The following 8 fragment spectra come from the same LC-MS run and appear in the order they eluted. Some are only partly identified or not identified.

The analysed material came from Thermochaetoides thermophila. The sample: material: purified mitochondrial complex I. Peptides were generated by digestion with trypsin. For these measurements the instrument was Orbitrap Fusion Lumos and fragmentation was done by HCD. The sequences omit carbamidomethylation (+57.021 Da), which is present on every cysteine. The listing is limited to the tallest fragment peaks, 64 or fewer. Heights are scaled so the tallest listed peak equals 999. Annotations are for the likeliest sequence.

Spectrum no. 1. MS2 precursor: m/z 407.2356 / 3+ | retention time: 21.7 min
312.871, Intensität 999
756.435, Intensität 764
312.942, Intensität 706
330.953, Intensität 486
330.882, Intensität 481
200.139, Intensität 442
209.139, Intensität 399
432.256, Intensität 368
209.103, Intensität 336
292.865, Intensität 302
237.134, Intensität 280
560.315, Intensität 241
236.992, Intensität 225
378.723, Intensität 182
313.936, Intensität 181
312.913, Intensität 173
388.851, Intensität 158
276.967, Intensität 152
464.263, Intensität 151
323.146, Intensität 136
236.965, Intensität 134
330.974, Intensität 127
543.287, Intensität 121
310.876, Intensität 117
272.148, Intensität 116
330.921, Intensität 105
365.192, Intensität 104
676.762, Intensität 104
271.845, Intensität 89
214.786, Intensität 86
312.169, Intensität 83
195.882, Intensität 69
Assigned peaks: {"y3 +KER": 432.256, "y4 +Q": 560.315, "y6 +PV": 756.435, "y6^2": 378.723, "b3 +NIH": 365.192, "b4 +V": 464.263, "y4-17": 543.287, "y4-17^2": 272.148, "a2": 200.139}
Peptide: NIHVPVQKER - likely, 80%

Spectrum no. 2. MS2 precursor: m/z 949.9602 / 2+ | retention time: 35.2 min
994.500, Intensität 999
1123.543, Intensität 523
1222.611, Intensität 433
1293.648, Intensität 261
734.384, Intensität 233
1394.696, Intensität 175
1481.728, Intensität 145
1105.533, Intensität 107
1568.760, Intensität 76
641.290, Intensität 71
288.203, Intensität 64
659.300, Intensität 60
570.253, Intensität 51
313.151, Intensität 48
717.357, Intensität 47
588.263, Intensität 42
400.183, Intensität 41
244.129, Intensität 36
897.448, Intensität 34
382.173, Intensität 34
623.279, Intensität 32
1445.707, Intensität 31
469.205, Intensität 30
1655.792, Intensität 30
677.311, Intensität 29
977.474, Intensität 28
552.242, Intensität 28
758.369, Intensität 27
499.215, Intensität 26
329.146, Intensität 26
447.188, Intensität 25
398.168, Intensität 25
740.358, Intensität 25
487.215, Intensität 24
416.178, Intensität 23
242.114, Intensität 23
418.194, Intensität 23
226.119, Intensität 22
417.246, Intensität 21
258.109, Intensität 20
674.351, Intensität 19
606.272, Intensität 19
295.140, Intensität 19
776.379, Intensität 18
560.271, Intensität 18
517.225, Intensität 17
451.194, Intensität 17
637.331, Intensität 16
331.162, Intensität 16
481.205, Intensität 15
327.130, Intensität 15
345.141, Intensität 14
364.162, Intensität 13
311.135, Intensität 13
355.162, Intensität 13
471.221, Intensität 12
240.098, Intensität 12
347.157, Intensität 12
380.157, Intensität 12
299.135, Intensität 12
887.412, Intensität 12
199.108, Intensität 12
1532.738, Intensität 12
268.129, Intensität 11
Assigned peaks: {"y2 +LR": 288.203, "y3 +E": 417.246, "y5 +GY": 637.331, "y6 +P": 734.384, "y7 +Y": 897.448, "y8 +P": 994.500, "y9 +E": 1123.543, "y10 +V": 1222.611, "y11 +A": 1293.648, "y12 +T": 1394.696, "y13 +S": 1481.728, "y14 +S": 1568.760, "y15 +S": 1655.792, "b3 +AAT": 244.129, "b4 +S": 331.162, "b5 +S": 418.194, "b7 +ST": 606.272, "b8 +A": 677.311, "b9 +V": 776.379, "y6-17": 717.357, "y8-17": 977.474, "y9-18": 1105.533, "b3-18": 226.119, "b4-18": 313.151, "b5-18": 400.183, "b6-18": 487.215, "b7-18": 588.263, "b8-18": 659.300, "b9-18": 758.369, "b10-18": 887.412, "internal ATSS": 347.157, "internal PGYE": 447.188, "internal YPGY": 481.205, "internal PGYEL": 560.271}
Peptide: AATSSSTAVEPYPGYELR - confident, 99%
Elemental formula: C83H127N21O30
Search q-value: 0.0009
Organism: Chaetomium thermophilum
Peptide ends: one end was not made by the enzyme
Residues whose order the peaks leave open: A1-T3, G14-Y15, L17-R18

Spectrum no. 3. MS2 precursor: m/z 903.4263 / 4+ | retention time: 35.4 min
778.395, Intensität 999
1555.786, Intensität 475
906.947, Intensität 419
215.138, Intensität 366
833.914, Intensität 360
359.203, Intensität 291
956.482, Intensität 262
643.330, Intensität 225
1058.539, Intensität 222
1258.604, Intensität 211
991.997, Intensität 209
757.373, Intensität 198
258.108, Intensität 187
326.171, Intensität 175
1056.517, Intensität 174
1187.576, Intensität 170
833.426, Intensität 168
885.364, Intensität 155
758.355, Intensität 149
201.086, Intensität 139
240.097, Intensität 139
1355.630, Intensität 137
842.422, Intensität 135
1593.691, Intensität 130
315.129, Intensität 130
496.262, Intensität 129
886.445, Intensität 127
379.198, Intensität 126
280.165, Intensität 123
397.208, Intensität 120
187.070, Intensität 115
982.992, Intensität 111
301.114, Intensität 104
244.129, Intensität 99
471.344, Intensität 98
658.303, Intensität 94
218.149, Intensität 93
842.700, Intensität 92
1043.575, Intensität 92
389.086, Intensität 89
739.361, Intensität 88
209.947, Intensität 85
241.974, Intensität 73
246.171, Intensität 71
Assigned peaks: {"y3 +PSR": 359.203, "y4 +H": 496.262, "y5 +F": 643.330, "y6 +D": 758.355, "y7 +K": 886.445, "y9 +TA": 1058.539, "y10 +E": 1187.576, "y11 +A": 1258.604, "y14 +PSL": 1555.786, "y14^2": 778.395, "y15^2 +Q": 842.422, "y16^2 +E": 906.947, "y17^2 +V": 956.482, "y18^2 +A": 991.997, "y19^2 +E": 1056.517, "b7": 658.303, "b8 +V": 757.373, "y15-18^2": 833.426, "y15-17^2": 833.914, "y18-18^2": 982.992, "b3-18": 326.171, "b4-18": 397.208, "b8-18": 739.361, "a2": 215.138, "internal AD": 187.070, "internal EA": 201.086, "internal QE-18": 240.097, "internal KD": 244.129, "internal QE": 258.108, "internal N[Deamidated]GQ": 301.114, "internal QGE": 315.129}
Peptide: EITAADGVQQGEN[Deamidated]GQEAVEQPSLAETAKDFHPSR - likely, 80%

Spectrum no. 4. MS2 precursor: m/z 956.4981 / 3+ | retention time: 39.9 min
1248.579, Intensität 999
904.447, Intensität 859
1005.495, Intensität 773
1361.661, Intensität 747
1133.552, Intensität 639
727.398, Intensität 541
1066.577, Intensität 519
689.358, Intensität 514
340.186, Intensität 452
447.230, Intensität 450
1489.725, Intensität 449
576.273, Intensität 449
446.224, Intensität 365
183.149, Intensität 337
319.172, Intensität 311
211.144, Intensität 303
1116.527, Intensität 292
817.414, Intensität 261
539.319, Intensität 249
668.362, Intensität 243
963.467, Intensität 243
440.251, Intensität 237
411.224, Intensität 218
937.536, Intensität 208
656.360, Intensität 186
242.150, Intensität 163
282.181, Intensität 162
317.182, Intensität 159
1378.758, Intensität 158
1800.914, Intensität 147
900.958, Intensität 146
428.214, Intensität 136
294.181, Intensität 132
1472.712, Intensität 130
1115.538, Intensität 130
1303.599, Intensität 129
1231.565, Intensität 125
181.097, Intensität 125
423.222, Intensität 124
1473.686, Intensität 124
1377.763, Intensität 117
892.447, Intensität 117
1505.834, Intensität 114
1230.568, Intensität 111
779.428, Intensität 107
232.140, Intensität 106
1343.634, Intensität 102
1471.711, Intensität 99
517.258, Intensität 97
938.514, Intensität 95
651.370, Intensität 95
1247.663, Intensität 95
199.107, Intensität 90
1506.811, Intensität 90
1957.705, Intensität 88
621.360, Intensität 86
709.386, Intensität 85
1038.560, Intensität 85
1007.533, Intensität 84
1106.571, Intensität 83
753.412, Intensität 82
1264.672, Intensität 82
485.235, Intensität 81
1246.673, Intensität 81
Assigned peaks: {"y2 +GR": 232.140, "y3 +S": 319.172, "y4 +Q": 447.230, "y5 +E": 576.273, "y6 +L": 689.358, "y7 +Q": 817.414, "y8 +S": 904.447, "y9 +T": 1005.495, "y10 +Q": 1133.552, "y11 +D": 1248.579, "y12 +L": 1361.661, "y13 +Q": 1489.725, "y16 +PTI": 1800.914, "y16^2": 900.958, "b3 +STK": 317.182, "b4 +E": 446.224, "b6 +PI": 656.360, "b7 +A": 727.398, "b9 +PI": 937.536, "b10 +E": 1066.577, "b12 +PT": 1264.672, "b13 +I": 1377.763, "b14^2 +Q": 753.412, "y10-18": 1115.538, "y10-17": 1116.527, "y11-18": 1230.568, "y13-18": 1471.711, "y16-17^2": 892.447, "b4-18": 428.214, "b7-18": 709.386, "b12-18": 1246.673, "internal PT-18": 181.097, "internal PI-28": 183.149, "internal PT": 199.107, "internal PI": 211.144, "internal IQ": 242.150, "internal PIA": 282.181, "internal EPI": 340.186, "internal EPIA": 411.224, "internal PTIQ": 440.251, "internal QLDQ": 485.235, "internal PIAPIE": 621.360, "internal PIEPTI": 651.370, "internal PTIQLD": 668.362, "y11-18 M+1": 1231.565, "b13 M+1": 1378.758, "y13-18 M+1": 1472.712}
Peptide: STKEPIAPIEPTIQLDQTSQLEQSGR selected as M+1 - confident, 99%
Elemental formula: C122H204N34O45
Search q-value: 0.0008
Organism: Chaetomium thermophilum
Residues whose order the peaks leave open: S1-K3, P5-I6, P8-I9, P11-T12, G25-R26

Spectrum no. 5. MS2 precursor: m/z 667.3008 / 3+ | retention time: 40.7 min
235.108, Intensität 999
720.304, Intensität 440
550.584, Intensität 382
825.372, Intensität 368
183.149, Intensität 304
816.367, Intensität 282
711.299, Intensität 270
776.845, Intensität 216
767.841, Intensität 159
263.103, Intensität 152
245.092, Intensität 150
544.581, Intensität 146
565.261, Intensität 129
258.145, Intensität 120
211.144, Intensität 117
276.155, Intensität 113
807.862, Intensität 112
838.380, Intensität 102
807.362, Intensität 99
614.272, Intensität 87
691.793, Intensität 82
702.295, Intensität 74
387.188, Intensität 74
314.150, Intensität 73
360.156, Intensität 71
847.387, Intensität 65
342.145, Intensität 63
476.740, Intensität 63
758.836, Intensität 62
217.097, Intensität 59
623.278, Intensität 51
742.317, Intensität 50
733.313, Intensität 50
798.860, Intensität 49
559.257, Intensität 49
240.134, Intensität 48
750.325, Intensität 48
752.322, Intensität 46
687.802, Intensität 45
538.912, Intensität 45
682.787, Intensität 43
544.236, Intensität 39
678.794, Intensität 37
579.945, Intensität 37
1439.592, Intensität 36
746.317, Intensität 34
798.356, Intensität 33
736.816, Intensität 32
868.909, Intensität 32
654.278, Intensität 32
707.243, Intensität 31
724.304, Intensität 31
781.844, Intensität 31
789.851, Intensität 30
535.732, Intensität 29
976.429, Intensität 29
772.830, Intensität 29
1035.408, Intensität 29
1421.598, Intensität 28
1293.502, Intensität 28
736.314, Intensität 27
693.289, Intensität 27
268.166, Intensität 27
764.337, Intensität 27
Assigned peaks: {"y2 +EK": 276.155, "y5 +YD[Cation:Al]E": 707.243, "y7 +IR": 976.429, "y12^2": 764.337, "b2 +DF": 263.103, "b3 +P": 360.156, "b13^2": 798.356, "y2-18": 258.145, "y3-18": 387.188, "y8-18^2": 544.236, "b2-18": 245.092, "b3-18": 342.145, "b13-17^2": 789.851, "a2": 235.108, "b13^2 M+1": 798.860}
Peptide: DFPLTGYTEIRYDEEK and an aluminium ion in place of three protons (+23.958 Da), position not fixed by the fragments - possible, 40%

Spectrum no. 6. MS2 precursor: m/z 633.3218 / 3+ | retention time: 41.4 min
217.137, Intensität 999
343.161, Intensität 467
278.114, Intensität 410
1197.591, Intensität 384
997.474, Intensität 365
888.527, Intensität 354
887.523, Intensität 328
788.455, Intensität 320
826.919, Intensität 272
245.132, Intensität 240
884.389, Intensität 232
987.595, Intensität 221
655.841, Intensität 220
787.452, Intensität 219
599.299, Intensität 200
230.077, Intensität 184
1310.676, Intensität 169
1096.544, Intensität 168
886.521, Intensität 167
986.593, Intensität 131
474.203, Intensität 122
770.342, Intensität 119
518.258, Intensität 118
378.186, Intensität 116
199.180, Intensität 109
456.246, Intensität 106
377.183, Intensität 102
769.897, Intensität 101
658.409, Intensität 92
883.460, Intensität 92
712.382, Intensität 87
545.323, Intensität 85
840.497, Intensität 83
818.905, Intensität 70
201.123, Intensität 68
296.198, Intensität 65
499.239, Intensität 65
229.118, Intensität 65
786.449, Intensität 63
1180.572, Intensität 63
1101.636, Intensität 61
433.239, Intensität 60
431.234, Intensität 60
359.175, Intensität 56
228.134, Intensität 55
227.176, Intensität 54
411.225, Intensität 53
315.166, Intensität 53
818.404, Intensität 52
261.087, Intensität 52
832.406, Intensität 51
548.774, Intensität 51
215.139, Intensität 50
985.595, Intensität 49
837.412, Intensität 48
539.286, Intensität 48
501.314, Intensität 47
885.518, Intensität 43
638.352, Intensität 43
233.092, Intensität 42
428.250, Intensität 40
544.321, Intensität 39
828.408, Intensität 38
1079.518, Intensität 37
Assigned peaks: {"y5": 518.258, "y7 +HD": 770.342, "y8 +N": 884.389, "y9 +I": 997.474, "y9^2": 499.239, "y10 +V": 1096.544, "y10^2": 548.774, "y11 +T": 1197.591, "y11^2": 599.299, "y12 +I": 1310.676, "y12^2": 655.841, "y13^2 +I": 712.382, "y14^2 +D": 769.897, "y15^2 +N": 826.919, "y16^2 +L": 883.460, "b2 +ML": 245.132, "b3 +N": 359.175, "b4 +D": 474.203, "y10-17": 1079.518, "y11-17": 1180.572, "y15-17^2": 818.404, "a2": 217.137, "internal II-28": 199.180, "internal TV": 201.123, "internal IT": 215.139, "internal II": 227.176, "internal LN": 228.134, "internal DI": 229.118, "internal ND": 230.077, "internal LND": 343.161, "internal TVIN": 428.250, "internal LNDI": 456.246, "y15-17^2 M+1": 818.905}
Peptide: MLNDIITVINHDGANEK selected as M+1 - confident, 99%
Elemental formula: C80H133N23O28S
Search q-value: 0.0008
Organism: Chaetomium thermophilum
Residues whose order the peaks leave open: H11-D12, G13-K17

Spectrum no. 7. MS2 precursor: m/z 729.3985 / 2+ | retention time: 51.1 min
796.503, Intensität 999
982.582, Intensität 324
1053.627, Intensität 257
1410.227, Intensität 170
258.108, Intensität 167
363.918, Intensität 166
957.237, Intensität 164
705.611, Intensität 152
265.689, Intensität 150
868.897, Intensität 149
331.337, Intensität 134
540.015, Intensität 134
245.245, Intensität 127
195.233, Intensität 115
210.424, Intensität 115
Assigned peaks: {"y7": 796.503, "y8 +W": 982.582, "y9 +A": 1053.627, "b3 +GEA": 258.108}
Peptide: GEAFAWPIQGLIR - probable, 90%
Elemental formula: C69H104N18O17
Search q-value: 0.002
Organism: Chaetomium thermophilum
Peptide ends: one end was not made by the enzyme
Residues whose order the peaks leave open: G1-A3, P7-R13

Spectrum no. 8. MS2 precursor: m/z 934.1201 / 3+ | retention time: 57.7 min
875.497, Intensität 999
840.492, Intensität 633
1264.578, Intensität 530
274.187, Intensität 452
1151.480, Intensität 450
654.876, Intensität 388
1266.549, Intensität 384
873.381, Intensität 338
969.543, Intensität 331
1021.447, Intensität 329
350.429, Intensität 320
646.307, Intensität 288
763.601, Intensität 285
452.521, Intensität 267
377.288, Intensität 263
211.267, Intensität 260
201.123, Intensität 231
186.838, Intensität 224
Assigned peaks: {"y2 +VR": 274.187, "y7": 875.497, "b10": 1151.480, "a2": 201.123}
Peptide: DIYGEGTHFMIPWFETPIIYDVR selected as M+1 - possible, 60%